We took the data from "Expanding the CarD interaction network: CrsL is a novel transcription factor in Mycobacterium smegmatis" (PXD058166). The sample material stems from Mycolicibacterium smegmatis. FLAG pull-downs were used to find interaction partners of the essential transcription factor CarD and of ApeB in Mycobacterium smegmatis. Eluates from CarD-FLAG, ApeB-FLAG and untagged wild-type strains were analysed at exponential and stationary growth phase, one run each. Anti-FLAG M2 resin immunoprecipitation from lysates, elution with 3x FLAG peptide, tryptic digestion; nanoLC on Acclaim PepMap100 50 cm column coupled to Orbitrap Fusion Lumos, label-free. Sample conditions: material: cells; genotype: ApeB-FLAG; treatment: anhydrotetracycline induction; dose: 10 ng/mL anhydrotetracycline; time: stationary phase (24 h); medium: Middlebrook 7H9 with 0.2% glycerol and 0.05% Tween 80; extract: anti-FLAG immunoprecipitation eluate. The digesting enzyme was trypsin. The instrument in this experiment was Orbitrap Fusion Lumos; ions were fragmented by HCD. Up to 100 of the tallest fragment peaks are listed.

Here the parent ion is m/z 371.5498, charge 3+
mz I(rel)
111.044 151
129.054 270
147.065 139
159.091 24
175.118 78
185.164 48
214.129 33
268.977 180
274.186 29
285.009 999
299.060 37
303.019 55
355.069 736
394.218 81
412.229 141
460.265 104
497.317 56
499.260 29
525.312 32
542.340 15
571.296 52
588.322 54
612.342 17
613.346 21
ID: RGPTLQWVR, high
PTMs: none
Chemical formula: C50H81N17O12
Calculated mass: 1111.6251 Da
Precursor error: +2.3 ppm
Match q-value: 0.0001
Organism: Mycolicibacterium smegmatis
Observed mass: 1111.628 Da
Residues whose order the peaks leave open: R1-G2, P3-T4
Peak labels: 175.118: y1, 274.186: y2, 460.265: y3, 588.322: y4, 214.129: b2, 412.229: b4, 525.312: b5, 571.296: y4-NH3, 394.218: b4-H2O, 497.317: a5, 159.091: imm W